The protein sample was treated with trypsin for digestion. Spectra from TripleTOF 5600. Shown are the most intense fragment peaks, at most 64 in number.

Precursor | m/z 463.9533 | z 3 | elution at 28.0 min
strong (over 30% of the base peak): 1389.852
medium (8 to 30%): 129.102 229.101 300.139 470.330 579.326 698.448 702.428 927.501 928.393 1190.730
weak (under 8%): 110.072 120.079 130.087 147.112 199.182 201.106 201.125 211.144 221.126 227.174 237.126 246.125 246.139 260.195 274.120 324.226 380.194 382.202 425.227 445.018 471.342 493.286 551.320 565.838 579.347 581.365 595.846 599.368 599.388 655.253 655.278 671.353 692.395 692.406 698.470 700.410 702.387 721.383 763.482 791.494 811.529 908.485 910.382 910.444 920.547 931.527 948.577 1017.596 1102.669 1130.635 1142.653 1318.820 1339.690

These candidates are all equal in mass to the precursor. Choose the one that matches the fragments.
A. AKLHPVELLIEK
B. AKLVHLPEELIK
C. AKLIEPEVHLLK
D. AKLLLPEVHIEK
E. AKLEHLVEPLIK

Answer: E
The b and y ion matches total 3 for A, 6 for B, 6 for C, 3 for D and 13 for E.

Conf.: 0.99
Peak assignments:
110.07  immonium H
129.10  y1-18
130.09  y1-17
147.11  y1
260.20  y2
324.23  int. PLI
380.19  int. LEH
470.33  y4
565.84  b10^2+
579.33  b5
581.37  y5-18
599.37  y5
692.41  b6
698.45  y6
811.53  y7
948.58  y8
1130.64  b10
1190.73  y10
1318.82  y11